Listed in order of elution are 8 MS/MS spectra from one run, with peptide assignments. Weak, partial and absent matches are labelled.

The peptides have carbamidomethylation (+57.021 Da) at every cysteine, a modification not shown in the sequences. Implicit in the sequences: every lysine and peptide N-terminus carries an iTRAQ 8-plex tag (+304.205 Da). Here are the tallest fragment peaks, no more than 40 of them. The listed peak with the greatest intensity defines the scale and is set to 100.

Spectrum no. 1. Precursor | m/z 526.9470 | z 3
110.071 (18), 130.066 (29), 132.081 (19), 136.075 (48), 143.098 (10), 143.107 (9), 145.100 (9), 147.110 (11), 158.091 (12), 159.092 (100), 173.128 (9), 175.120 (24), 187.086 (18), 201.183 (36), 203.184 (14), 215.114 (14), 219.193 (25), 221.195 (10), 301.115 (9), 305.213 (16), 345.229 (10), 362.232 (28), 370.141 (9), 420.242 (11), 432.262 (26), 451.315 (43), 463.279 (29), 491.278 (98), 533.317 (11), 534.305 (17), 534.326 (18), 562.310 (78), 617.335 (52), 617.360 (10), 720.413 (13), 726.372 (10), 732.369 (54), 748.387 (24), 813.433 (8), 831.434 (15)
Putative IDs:
  GEAWVN[Deamidated]GQSIGR, 90%
Calculated mass: 1577.8105 Da
Interpreted peaks:
110.071 18 unknown
130.066 29 unknown
132.081 19 unknown
136.075 48 unknown
143.098 10 unknown
143.107 9 unknown
145.100 9 unknown
147.110 11 unknown
158.091 12 y1-NH3
159.092 100 immonium W
173.128 9 unknown
175.120 24 y1
187.086 18 unknown
201.183 36 unknown
203.184 14 unknown
215.114 14 y2-NH3
219.193 25 unknown
221.195 10 unknown
301.115 9 internal-N[Deamidated]GQ
305.213 16 cleaved tag
345.229 10 y3
362.232 28 b1
370.141 9 unknown
420.242 11 unknown
432.262 26 y4
451.315 43 unknown
463.279 29 a2
491.278 98 b2
533.317 11 unknown
534.305 17 unknown
534.326 18 a3
562.310 78 b3
617.335 52 y6
617.360 10 unknown
720.413 13 unknown
726.372 10 unknown
732.369 54 y7
748.387 24 b4
813.433 8 y8-H2O
831.434 15 y8

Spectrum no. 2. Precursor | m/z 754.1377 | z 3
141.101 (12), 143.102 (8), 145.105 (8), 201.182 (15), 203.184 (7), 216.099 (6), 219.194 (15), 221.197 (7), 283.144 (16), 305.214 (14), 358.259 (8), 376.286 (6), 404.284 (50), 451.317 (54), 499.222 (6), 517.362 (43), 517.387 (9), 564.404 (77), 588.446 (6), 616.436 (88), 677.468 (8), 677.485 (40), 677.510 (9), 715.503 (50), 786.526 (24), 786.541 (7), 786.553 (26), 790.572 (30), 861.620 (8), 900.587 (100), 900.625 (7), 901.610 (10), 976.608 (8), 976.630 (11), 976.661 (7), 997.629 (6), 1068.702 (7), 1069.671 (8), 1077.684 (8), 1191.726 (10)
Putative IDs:
  VLVVANPANTN[Deamidated]ALILK via the M+1 peak, 85%
Calculated mass: 2258.3823 Da
Interpreted peaks:
141.101 12 unknown
143.102 8 unknown
145.105 8 unknown
201.182 15 unknown
203.184 7 unknown
216.099 6 internal-NT
219.194 15 unknown
221.197 7 unknown
283.144 16 unknown
305.214 14 cleaved tag
358.259 8 unknown
376.286 6 a1
404.284 50 b1
451.317 54 y1
499.222 6 unknown
517.362 43 b2
517.387 9 unknown
564.404 77 y2
588.446 6 a3
616.436 88 b3
677.468 8 unknown
677.485 40 y3
677.510 9 unknown
715.503 50 b4
786.526 24 unknown
786.541 7 b5
786.553 26 unknown
790.572 30 y4
861.620 8 y5
900.587 100 b6
900.625 7 unknown
901.610 10 unknown
976.608 8 unknown
976.630 11 y6
976.661 7 unknown
997.629 6 b7
1068.702 7 unknown
1069.671 8 unknown
1077.684 8 y7
1191.726 10 y8

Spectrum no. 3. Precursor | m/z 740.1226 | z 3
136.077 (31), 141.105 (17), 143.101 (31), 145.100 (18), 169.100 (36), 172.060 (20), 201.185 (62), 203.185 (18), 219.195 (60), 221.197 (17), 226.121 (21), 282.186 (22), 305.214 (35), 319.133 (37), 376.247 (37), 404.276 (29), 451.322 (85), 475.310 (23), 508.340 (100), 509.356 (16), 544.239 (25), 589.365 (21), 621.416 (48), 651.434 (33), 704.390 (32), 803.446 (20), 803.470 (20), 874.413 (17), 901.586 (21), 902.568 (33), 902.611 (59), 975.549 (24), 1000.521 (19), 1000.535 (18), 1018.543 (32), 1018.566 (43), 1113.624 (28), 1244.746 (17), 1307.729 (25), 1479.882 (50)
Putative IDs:
  AVNN[Deamidated]VNTIIAPALIGK via the M+1 peak, 90%
Calculated mass: 2216.3354 Da
Interpreted peaks:
136.077 31 unknown
141.105 17 unknown
143.101 31 unknown
145.100 18 unknown
169.100 36 unknown
172.060 20 unknown
201.185 62 unknown
203.185 18 unknown
219.195 60 unknown
221.197 17 unknown
226.121 21 unknown
282.186 22 unknown
305.214 35 cleaved tag
319.133 37 unknown
376.247 37 b1
404.276 29 unknown
451.322 85 y1
475.310 23 b2
508.340 100 y2
509.356 16 unknown
544.239 25 unknown
589.365 21 b3
621.416 48 y3
651.434 33 unknown
704.390 32 b4
803.446 20 b5
803.470 20 unknown
874.413 17 unknown
901.586 21 unknown
902.568 33 unknown
902.611 59 y6
975.549 24 unknown
1000.521 19 unknown
1000.535 18 b7-H2O
1018.543 32 b7
1018.566 43 unknown
1113.624 28 b8-H2O
1244.746 17 unknown
1307.729 25 unknown
1479.882 50 unknown

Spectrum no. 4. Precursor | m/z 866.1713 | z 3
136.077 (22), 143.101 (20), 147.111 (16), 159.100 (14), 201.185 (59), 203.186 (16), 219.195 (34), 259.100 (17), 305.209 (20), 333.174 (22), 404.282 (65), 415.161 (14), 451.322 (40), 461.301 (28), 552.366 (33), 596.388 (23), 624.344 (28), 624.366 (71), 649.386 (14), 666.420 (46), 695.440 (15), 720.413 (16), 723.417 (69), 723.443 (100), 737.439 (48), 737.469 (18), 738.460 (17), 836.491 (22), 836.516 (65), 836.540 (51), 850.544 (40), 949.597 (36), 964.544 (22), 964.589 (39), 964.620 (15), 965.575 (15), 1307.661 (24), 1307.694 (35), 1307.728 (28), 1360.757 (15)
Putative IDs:
  VGYVIQGNN[Deamidated]GVAGIVLANTK, 85%
  VGYVIQGN[Deamidated]NGVAGIVLANTK, 10%
The fragments leave the site open.
Calculated mass: 2595.4846 Da
Protein: Cupin type-1 domain-containing protein (Ahy_B03g062349, A0A444ZU18)
Interpreted peaks (best match):
136.077 22 immonium Y
143.101 20 unknown
147.111 16 unknown
159.100 14 unknown
201.185 59 unknown
203.186 16 unknown
219.195 34 unknown
259.100 17 unknown
305.209 20 unknown
333.174 22 unknown
404.282 65 b1
415.161 14 internal-QGNN[Deamidated]
451.322 40 y1
461.301 28 b2
552.366 33 y2
596.388 23 unknown
624.344 28 unknown
624.366 71 b3
649.386 14 y3-NH3
666.420 46 y3
695.440 15 a4
720.413 16 y4-NH3
723.417 69 unknown
723.443 100 b4
737.439 48 y4
737.469 18 unknown
738.460 17 unknown
836.491 22 unknown
836.516 65 b5
836.540 51 unknown
850.544 40 y5
949.597 36 y6
964.544 22 unknown
964.589 39 b6
964.620 15 unknown
965.575 15 unknown
1307.661 24 unknown
1307.694 35 b10
1307.728 28 unknown
1360.757 15 unknown

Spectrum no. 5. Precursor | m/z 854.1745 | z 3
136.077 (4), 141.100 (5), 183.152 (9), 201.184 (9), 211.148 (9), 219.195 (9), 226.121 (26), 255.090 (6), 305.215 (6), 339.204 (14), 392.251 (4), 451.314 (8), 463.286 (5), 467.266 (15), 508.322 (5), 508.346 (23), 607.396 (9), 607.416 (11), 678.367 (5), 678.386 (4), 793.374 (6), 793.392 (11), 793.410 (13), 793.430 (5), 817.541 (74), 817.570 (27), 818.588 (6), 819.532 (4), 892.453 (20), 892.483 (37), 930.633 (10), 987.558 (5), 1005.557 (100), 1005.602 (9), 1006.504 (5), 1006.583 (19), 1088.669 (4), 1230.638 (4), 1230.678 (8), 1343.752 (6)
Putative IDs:
  SASQN[Deamidated]VIPQLQSALPLVGK via the M+1 peak, 90%
Calculated mass: 2558.4893 Da
Protein: Lipoxygenase (Ahy_A09g045482, A0A445BMH6)
Interpreted peaks:
136.077 4 unknown
141.100 5 unknown
183.152 9 unknown
201.184 9 unknown
211.148 9 unknown
219.195 9 unknown
226.121 26 internal-PQ
255.090 6 unknown
305.215 6 cleaved tag
339.204 14 internal-IPQ
392.251 4 b1
451.314 8 y1
463.286 5 b2
467.266 15 internal-PQLQ
508.322 5 unknown
508.346 23 y2
607.396 9 unknown
607.416 11 y3
678.367 5 b4
678.386 4 unknown
793.374 6 unknown
793.392 11 b5
793.410 13 unknown
793.430 5 unknown
817.541 74 y5
817.570 27 unknown
818.588 6 unknown
819.532 4 unknown
892.453 20 b6
892.483 37 unknown
930.633 10 y6
987.558 5 b7-H2O
1005.557 100 b7
1005.602 9 y16^2+
1006.504 5 unknown
1006.583 19 unknown
1088.669 4 unknown
1230.638 4 unknown
1230.678 8 b9
1343.752 6 b10

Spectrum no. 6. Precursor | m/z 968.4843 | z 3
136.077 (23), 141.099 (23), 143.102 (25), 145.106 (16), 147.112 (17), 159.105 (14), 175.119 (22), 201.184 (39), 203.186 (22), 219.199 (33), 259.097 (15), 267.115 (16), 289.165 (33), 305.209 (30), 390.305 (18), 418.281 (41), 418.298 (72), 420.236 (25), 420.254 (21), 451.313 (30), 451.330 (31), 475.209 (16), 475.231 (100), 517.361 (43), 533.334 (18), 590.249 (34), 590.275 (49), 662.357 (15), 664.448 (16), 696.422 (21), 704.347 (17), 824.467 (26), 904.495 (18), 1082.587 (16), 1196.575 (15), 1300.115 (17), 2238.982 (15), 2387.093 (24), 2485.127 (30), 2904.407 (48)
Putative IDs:
  LVFCVAGSPTCLDIGRFDN[Deamidated]GEGGR via the M+1 peak, 90%
Calculated mass: 2901.4056 Da
Protein: Uncharacterized protein (Ahy_B05g074262, A0A444YYD4)
Interpreted peaks:
136.077 23 unknown
141.099 23 unknown
143.102 25 unknown
145.106 16 unknown
147.112 17 unknown
159.105 14 unknown
175.119 22 y1
201.184 39 unknown
203.186 22 unknown
219.199 33 unknown
259.097 15 unknown
267.115 16 unknown
289.165 33 y3
305.209 30 unknown
390.305 18 a1
418.281 41 unknown
418.298 72 b1
420.236 25 unknown
420.254 21 unknown
451.313 30 unknown
451.330 31 unknown
475.209 16 unknown
475.231 100 y5
517.361 43 b2
533.334 18 unknown
590.249 34 y6
590.275 49 unknown
662.357 15 unknown
664.448 16 unknown
696.422 21 unknown
704.347 17 unknown
824.467 26 b4
904.495 18 unknown
1082.587 16 unknown
1196.575 15 unknown
1300.115 17 unknown
2238.982 15 y21
2387.093 24 unknown
2485.127 30 y23
2904.407 48 unknown

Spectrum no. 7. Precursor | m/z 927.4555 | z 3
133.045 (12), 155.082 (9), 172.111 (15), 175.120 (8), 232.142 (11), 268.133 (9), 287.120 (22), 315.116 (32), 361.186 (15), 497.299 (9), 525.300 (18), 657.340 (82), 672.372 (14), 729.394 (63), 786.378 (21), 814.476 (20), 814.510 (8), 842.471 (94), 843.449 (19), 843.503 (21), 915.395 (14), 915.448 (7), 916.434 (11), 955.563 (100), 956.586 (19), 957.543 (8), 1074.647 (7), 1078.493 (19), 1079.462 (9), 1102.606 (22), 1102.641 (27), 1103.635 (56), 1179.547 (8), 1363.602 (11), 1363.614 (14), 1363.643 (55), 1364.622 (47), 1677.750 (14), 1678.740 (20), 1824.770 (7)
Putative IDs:
  GYFGLIFPGCPSTYEEPAQQ[Deamidated]GR via the M+1 peak, 90%
Calculated mass: 2778.3266 Da
Interpreted peaks:
133.045 12 immonium C(cam)
155.082 9 internal-PG
172.111 15 unknown
175.120 8 y1
232.142 11 y2
268.133 9 unknown
287.120 22 unknown
315.116 32 internal-PGC
361.186 15 y3
497.299 9 a2
525.300 18 b2
657.340 82 y6
672.372 14 b3
729.394 63 b4
786.378 21 y7
814.476 20 unknown
814.510 8 unknown
842.471 94 b5
843.449 19 unknown
843.503 21 unknown
915.395 14 unknown
915.448 7 unknown
916.434 11 unknown
955.563 100 b6
956.586 19 unknown
957.543 8 unknown
1074.647 7 unknown
1078.493 19 y9
1079.462 9 unknown
1102.606 22 unknown
1102.641 27 b7
1103.635 56 b7 13C
1179.547 8 y10
1363.602 11 unknown
1363.614 14 y12
1363.643 55 unknown
1364.622 47 y12 13C
1677.750 14 y15
1678.740 20 y15 13C
1824.770 7 y16

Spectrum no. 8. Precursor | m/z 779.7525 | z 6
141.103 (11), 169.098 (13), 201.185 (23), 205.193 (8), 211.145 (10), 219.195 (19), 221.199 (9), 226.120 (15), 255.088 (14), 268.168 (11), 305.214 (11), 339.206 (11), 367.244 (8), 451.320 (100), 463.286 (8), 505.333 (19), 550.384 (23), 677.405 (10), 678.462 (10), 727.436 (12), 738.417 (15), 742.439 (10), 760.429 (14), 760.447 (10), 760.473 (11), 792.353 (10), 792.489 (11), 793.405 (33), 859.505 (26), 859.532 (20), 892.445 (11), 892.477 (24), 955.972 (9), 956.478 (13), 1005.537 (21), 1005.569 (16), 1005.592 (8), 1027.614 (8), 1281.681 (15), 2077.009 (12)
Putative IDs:
  SASQN[Deamidated]VIPQLQSALPLVGQTEFNTFEDVRDLYEGGIK, 50%
  SASQ[Deamidated]NVIPQLQSALPLVGQTEFNTFEDVRDLYEGGIK, 10%
The fragments leave the site open.
Interpreted peaks (best match):
141.103 11 unknown
169.098 13 unknown
201.185 23 unknown
205.193 8 unknown
211.145 10 unknown
219.195 19 unknown
221.199 9 unknown
226.120 15 unknown
255.088 14 unknown
268.168 11 unknown
305.214 11 cleaved tag
339.206 11 internal-IPQ
367.244 8 unknown
451.320 100 y1
463.286 8 b2
505.333 19 unknown
550.384 23 unknown
677.405 10 unknown
678.462 10 y4
727.436 12 y10^2+
738.417 15 unknown
742.439 10 unknown
760.429 14 unknown
760.447 10 unknown
760.473 11 unknown
792.353 10 unknown
792.489 11 unknown
793.405 33 b5
859.505 26 unknown
859.532 20 unknown
892.445 11 unknown
892.477 24 b6
955.972 9 unknown
956.478 13 unknown
1005.537 21 unknown
1005.569 16 b7
1005.592 8 unknown
1027.614 8 unknown
1281.681 15 unknown
2077.009 12 unknown

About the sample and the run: The analysed material came from Arachis hypogaea. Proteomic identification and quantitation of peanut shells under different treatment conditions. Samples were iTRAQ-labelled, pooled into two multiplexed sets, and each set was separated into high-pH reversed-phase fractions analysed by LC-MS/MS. Sample conditions: run type: fraction series; material: shell; extract: high-pH reversed-phase peptide fraction; itraq channels: mixed treatment conditions. Proteolysis was carried out with trypsin. The experiment used TripleTOF 5600 as its mass spectrometer.